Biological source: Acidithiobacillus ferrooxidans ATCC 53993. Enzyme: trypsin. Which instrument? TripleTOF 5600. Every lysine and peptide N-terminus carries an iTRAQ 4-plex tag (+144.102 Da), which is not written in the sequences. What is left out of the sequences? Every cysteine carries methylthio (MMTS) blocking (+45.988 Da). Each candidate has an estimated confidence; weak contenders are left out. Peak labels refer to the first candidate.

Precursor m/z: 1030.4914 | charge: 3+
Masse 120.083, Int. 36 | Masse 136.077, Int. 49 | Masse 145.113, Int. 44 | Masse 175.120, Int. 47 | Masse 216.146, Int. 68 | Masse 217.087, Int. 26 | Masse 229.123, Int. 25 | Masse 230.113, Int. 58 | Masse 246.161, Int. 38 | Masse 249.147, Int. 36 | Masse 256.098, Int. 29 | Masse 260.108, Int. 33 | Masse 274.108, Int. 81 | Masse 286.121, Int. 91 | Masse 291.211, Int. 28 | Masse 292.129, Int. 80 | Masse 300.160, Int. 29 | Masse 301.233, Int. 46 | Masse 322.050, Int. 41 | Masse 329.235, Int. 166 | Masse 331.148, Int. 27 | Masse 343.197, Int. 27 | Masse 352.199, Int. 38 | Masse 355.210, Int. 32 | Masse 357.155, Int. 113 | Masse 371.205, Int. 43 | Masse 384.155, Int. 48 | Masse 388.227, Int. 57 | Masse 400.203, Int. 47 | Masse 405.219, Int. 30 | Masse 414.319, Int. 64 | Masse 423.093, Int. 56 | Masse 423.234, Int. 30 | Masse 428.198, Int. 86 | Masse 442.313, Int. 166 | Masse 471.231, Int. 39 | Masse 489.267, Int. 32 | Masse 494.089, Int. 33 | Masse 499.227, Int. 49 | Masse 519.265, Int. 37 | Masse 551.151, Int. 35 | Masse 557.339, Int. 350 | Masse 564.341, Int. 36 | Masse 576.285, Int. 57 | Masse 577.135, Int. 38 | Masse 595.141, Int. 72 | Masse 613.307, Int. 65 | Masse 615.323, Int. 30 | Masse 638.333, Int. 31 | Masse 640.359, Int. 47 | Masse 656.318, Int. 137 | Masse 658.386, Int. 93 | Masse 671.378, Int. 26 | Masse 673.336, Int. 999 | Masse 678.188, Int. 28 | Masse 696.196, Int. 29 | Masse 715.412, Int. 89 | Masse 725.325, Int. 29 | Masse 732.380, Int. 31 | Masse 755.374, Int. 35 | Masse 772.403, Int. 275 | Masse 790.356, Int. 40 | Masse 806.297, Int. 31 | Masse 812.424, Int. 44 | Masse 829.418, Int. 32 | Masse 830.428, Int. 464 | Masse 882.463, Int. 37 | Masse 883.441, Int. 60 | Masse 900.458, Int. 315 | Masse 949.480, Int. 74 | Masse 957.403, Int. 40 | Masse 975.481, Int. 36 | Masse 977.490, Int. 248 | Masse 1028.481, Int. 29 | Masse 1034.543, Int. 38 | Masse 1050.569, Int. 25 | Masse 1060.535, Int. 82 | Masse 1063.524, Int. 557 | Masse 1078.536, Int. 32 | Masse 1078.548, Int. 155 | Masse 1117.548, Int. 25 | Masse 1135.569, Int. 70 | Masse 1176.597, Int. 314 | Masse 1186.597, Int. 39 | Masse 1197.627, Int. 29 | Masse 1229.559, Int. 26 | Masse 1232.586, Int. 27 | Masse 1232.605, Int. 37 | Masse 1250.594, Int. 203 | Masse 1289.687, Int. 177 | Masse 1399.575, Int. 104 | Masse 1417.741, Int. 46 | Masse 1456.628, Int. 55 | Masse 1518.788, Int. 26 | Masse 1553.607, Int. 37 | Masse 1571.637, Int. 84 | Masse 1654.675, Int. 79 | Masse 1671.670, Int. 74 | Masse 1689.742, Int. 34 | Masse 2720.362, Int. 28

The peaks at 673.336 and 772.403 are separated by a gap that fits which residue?
The observed gap, 99.067, agrees with the residue mass of valine (V), 99.068.

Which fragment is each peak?
175.120 = y1, 246.161 = y2, 388.227 = y4, 519.265 = y5, 576.285 = y6, 673.336 = y7, 772.403 = y8, 900.458 = y9, 1063.524 = y10, 1176.597 = y11, 1289.687 = y12, 1417.741 = y13, 1518.788 = y14, 216.146 = b1, 329.235 = b2, 442.313 = b3, 557.339 = b4, 658.386 = b5, 715.412 = b6, 830.428 = b7, 977.490 = b8, 1078.548 = b9, 1135.569 = b10, 1250.594 = b11, 1399.575 = b12, 1456.628 = b13, 1571.637 = b14, 229.123 = y2-17, 300.160 = y3-17, 371.205 = y4-17, 656.318 = y7-17, 755.374 = y8-17, 883.441 = y9-17, 812.424 = b7-18, 1060.535 = b9-18, 1117.548 = b10-18, 1232.586 = b11-18, 1553.607 = b14-18, 1654.675 = b15-18, 301.233 = a2, 414.319 = a3, 230.113 = internal TQ, 286.121 = internal PGM, 292.129 = internal YQ, 322.050 = internal GDC, 343.197 = internal TQL, 357.155 = internal PGMA, 423.093 = internal TGDC, 499.227 = internal PGMAAA, 120.083 = imm F, 136.077 = imm Y

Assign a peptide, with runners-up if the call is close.
1. ALLDTGDFTGDCGDTQLLYQVPGMAAAR: very strong

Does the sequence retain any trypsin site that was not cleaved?
No site was missed.